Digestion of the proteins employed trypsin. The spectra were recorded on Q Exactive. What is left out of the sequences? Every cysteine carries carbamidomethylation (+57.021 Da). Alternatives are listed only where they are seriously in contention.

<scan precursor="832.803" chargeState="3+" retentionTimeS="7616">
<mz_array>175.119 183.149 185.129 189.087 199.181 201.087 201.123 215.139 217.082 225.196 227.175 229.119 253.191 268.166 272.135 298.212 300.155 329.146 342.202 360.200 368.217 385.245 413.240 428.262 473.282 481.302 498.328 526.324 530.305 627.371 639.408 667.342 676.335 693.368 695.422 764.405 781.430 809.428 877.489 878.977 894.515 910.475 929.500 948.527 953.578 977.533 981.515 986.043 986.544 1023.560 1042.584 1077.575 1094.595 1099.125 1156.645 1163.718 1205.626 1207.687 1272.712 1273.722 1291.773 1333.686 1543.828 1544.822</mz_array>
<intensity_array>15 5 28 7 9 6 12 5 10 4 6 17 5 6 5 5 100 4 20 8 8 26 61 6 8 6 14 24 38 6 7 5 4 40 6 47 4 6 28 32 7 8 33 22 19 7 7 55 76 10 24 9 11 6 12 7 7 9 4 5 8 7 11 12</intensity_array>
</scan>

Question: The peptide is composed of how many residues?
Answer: Peptide length = 24 residues.

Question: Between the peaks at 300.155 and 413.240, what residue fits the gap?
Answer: The step is 113.085; leucine or isoleucine (L/I) has residue mass 113.084 and matches it.

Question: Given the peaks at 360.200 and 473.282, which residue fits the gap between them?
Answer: The peaks are 113.082 apart, matching leucine or isoleucine (L/I) with residue mass 113.084.

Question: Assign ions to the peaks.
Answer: 175.119 is y1, 360.200 is y3, 473.282 is y4, 530.305 is y5, 693.368 is y6, 764.405 is y7, 877.489 is y8, 948.527 is y9, 1077.575 is y10, 1205.626 is y11, 1333.686 is y13, 667.342 is y13 2+, 1543.828 is y15, 878.977 is y17 2+, 929.500 is y18 2+, 986.043 is y19 2+, 1042.584 is y20 2+, 1099.125 is y21 2+, 1156.645 is y22 2+, 185.129 is b2, 300.155 is b3, 413.240 is b4, 526.324 is b5, 639.408 is b6, 953.578 is b9, 1163.718 is b11, 1291.773 is b13, 272.135 is y2-NH3, 676.335 is y6-NH3, 977.533 is y19-NH3 2+, 385.245 is a4, 498.328 is a5, 199.181 is internal-LI-CO, 201.087 is internal-EA, 201.123 is internal-LD-CO, 215.139 is internal-LT, 227.175 is internal-LI, 229.119 is internal-LD, 268.166 is internal-PIG, 329.146 is internal-AQE, 342.202 is internal-LDL, 428.262 is internal-LTGR, 986.544 is y19 2+ isotope, 1544.822 is y15 isotope

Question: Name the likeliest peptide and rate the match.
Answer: ALDLILTGRPIGAQEALAYGLANR (confidence 0.99)

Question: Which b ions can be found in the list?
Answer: b2, b3, b4, b5, b6, b9, b11 and b13.